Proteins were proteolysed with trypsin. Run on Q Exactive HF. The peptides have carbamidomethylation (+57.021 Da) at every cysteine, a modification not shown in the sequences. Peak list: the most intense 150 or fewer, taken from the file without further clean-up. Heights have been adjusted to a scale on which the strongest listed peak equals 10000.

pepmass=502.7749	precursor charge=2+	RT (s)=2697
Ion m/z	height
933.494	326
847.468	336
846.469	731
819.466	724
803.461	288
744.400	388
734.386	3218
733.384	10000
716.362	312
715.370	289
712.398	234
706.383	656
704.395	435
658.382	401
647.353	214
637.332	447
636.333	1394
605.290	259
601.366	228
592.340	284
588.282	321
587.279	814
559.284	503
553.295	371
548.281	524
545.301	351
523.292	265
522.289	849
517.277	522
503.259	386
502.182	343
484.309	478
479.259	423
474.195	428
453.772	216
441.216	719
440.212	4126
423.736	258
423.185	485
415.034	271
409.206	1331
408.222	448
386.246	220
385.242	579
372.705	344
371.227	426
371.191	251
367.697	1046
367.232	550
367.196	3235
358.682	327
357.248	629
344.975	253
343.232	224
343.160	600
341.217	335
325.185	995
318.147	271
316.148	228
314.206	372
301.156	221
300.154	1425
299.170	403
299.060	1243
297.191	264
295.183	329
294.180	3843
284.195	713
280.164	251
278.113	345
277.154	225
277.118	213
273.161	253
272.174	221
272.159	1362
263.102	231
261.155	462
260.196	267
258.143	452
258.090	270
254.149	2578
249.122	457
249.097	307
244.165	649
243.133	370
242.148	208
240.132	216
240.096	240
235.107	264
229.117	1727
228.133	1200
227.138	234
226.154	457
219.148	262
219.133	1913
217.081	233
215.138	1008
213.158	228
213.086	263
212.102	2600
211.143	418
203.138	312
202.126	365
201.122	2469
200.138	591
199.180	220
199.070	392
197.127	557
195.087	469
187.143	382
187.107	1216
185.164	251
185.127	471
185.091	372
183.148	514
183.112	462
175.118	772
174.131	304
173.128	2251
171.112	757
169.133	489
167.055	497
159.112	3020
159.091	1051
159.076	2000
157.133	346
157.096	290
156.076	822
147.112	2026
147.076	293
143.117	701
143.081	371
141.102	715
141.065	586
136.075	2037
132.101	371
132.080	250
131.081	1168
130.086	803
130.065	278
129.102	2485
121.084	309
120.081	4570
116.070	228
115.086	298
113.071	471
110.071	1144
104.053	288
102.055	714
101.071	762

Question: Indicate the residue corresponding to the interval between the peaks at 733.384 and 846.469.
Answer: The gap equals 113.085 and corresponds to leucine or isoleucine (L/I), which has a residue mass of 113.084.

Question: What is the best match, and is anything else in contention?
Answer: ASLPNIDFK - firm

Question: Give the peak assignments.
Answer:
147.112 y1
294.180 y2
409.206 y3
522.289 y4
636.333 y5
733.384 y6
367.196 y6++
846.469 y7
423.736 y7++
933.494 y8
159.076 b2
272.159 b3
129.102 y1-H2O
130.086 y1-NH3
277.154 y2-NH3
715.370 y6-H2O
716.362 y6-NH3
358.682 y6-NH3++
141.065 b2-H2O
254.149 b3-H2O
131.081 a2
244.165 a3
325.185 internal LPN
343.160 internal NID
440.212 internal PNID
587.279 internal PNIDF
120.081 imm F
121.084 imm F isotope
273.161 b3 isotope
295.183 y2 isotope
367.697 y6++ isotope
441.216 internal PNID isotope
523.292 y4 isotope
588.282 internal PNIDF isotope
637.332 y5 isotope
734.386 y6 isotope
847.468 y7 isotope

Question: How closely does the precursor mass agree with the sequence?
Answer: The mass error is +1.4 ppm, as the calculated m/z is 502.7742.